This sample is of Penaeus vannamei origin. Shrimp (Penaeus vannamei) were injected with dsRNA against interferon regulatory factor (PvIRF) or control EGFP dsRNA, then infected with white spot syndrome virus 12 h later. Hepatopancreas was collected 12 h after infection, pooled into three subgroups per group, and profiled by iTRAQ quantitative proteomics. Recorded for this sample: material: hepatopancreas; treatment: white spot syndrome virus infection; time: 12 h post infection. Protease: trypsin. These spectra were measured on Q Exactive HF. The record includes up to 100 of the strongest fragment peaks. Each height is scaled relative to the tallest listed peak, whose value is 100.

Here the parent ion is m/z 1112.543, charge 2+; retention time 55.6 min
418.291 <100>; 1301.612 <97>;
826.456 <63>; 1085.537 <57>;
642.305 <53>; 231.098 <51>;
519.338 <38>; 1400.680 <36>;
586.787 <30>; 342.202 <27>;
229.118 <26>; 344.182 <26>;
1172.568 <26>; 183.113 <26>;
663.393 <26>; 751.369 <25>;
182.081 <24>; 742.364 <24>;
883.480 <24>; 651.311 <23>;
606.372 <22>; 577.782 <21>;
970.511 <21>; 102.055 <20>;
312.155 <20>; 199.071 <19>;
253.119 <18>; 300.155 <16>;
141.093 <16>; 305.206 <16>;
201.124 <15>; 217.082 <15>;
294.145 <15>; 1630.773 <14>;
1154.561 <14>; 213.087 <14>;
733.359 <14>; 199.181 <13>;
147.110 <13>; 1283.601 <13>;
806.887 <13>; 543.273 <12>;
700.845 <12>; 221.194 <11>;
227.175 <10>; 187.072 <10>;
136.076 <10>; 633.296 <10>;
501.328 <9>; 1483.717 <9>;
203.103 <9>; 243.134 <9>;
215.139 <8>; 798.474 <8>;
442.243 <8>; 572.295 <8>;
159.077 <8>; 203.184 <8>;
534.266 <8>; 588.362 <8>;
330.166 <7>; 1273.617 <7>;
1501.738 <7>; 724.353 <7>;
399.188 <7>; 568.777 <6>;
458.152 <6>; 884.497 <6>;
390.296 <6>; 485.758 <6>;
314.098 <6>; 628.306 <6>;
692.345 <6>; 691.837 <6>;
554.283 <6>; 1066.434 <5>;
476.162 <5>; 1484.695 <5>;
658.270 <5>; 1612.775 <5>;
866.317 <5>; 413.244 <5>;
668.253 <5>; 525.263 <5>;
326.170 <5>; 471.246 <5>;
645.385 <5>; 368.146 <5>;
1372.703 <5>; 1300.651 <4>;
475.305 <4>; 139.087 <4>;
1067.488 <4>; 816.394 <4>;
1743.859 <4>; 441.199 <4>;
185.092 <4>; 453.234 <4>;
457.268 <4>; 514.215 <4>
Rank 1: (+304.21)-LTSGYGSDSEVTELLDAY (0.99)
Mods: an iTRAQ 8-plex tag on the N-terminus | Chemical formula: C90[13C]7H150N21[15N]O37 | Theoretical neutral mass: 2223.0737 Da | Backbone bonds with an ion: 17 of 17 | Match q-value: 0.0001 | Organism: Penaeus vannamei | Observed mass: 2223.071 Da | Order taken from the database: none
Ion assignments:
418.29: b1
1301.61: b10
826.46: b5
1085.54: b8
231.10: int(TE)
519.34: b2
1400.68: b11
342.20: int(LLD)
229.12: int(EV)
344.18: int(TEL)
1172.57: b9
183.11: int(VT-H2O)
663.39: b4
182.08: y1
883.48: b6
606.37: b3
970.51: b7
102.06: imm E
312.16: int(EVT-H2O)
199.07: int(SE-H2O)
253.12: y2
300.16: int(LDA)
201.12: int(VT)
217.08: int(SE)
1630.77: b13
1154.56: b9-H2O
213.09: int(TE-H2O)
199.18: int(LL-CO)
1283.60: b10-H2O
227.18: int(LL)
187.07: int(DA)
136.08: imm Y
501.33: b2-H2O
1483.72: b12-H2O
203.10: int(TE-CO)
243.13: int(EL)
215.14: int(EL-CO)
159.08: int(DA-CO)
588.36: b3-H2O
330.17: int(EVT)
1273.62: a10
1501.74: b12
390.30: a1
1612.78: b13-H2O
326.17: int(TEL-H2O)
471.25: int(ELLD)
645.39: b4-H2O
368.15: y3
1743.86: b14
457.27: int(TELL)